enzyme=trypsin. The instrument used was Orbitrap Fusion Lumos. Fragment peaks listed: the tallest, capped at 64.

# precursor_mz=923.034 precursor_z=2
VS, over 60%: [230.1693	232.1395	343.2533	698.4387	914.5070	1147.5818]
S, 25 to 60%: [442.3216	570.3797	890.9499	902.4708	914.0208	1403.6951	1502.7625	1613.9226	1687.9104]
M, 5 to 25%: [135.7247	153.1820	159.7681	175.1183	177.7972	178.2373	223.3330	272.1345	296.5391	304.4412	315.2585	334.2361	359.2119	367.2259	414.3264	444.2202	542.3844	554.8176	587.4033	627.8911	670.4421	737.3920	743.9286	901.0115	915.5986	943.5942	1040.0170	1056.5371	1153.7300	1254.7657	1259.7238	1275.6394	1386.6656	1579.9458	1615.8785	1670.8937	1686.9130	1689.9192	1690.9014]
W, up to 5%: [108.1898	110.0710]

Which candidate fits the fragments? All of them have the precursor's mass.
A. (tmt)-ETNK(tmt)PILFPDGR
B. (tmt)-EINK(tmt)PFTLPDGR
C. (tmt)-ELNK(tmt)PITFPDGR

Candidate C: (tmt)-ELNK(tmt)PITFPDGR. Per candidate, the matched b and y ions number 9 for A, 9 for B and 12 for C.

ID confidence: near certain
Identified fragments: {"175.1183": "y1", "232.1395": "y2", "444.2202": "y4", "902.4708": "y8", "1259.7238": "y9", "743.9286": "y11++", "359.2119": "b1", "943.5942": "b4", "1153.7300": "b6", "1254.7657": "b7", "627.8911": "b7++", "1613.9226": "b10", "915.5986": "a4", "914.0208": "p-H2O++", "230.1693": "cleaved tag"}